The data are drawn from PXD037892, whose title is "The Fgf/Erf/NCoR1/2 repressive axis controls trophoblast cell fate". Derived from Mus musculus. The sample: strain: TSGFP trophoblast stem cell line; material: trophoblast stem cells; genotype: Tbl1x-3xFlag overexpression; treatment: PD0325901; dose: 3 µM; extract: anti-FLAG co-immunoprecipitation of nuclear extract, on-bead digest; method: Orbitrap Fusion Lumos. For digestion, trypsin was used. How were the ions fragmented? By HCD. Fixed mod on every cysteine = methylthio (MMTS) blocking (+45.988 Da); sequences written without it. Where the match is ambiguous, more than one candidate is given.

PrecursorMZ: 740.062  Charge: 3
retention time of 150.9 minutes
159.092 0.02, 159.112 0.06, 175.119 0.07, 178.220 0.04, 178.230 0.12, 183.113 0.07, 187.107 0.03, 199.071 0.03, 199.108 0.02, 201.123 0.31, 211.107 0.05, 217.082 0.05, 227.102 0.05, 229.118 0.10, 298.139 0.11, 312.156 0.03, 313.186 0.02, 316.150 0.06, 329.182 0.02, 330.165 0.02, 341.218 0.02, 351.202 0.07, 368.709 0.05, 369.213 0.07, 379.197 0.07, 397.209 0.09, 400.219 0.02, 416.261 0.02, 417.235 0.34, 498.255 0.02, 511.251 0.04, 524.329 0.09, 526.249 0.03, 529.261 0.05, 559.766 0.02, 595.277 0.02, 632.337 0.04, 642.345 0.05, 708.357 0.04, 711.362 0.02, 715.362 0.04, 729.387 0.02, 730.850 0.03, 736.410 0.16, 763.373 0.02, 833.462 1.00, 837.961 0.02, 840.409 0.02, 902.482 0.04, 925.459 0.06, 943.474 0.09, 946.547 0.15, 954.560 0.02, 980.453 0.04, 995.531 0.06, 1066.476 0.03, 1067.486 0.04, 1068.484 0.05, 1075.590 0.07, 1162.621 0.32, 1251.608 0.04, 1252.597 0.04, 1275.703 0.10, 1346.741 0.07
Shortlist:
* EVSVESLQAISELPPDVLHR (secure, 99%)
Intensity explained: 75%
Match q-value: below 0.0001
From protein: Cullin-7 (Cul7, Q8VE73)
Species: Mus musculus
Measured neutral mass: 2217.164 Da
Order not fixed by the main ion series: E1-V2, S6-Q8, P15-D16, V17-H19
Peaks accounted for: 175.12 y1 +R, 524.33 y4 +VLH, 736.41 y6 +PD, 368.71 y6²⁺, 833.46 y7 +P, 417.24 y7²⁺, 946.55 y8 +L, 1075.59 y9 +E, 1162.62 y10 +S, 1275.70 y11 +I, 1346.74 y12 +A, 837.96 y15²⁺ +SLQ, 902.48 y16²⁺ +E, 995.53 y18²⁺ +SV, 229.12 b2 +EV, 316.15 b3 +S, 943.47 b9, 729.39 y13-NH3²⁺, 211.11 b2-H2O, 298.14 b3-H2O, 397.21 b4-H2O, 526.25 b5-H2O, 925.46 b9-H2O, 201.12 a2, 159.11 int(VS-CO), 187.11 int(VS), 199.07 int(ES-H2O), 217.08 int(ES), 312.16 int(PDV), 313.19 int(LQA), 329.18 int(SLQ), 330.17 int(ESL), 400.22 int(SLQA)